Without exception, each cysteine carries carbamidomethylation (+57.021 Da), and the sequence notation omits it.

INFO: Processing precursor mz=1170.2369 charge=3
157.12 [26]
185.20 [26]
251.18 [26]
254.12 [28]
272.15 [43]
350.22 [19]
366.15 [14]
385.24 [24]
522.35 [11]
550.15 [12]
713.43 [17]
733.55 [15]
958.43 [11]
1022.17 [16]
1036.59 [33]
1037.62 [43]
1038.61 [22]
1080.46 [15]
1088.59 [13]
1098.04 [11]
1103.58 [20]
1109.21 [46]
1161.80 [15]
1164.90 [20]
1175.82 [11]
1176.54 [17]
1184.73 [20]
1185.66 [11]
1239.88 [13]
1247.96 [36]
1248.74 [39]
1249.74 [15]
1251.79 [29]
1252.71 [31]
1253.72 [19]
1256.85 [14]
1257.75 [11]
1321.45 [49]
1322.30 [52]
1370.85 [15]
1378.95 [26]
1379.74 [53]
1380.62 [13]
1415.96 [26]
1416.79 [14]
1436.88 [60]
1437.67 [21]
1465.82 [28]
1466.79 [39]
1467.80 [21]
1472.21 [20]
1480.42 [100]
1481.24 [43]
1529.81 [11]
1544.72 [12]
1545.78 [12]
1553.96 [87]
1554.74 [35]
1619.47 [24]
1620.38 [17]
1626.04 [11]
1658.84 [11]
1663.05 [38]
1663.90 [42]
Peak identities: none
Peptide: not identified

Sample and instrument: Sample source (organism): Homo sapiens. Experimental condition: material: skeletal muscle biopsy; clinical group: healthy (no neuromuscular disorder); extract: whole tissue protein lysate, tryptic digest. Proteins were subjected to digestion with trypsin. Instrument: Orbitrap Fusion Lumos (fragmentation by HCD). Fragment m/z values are accurate only to about 0.5.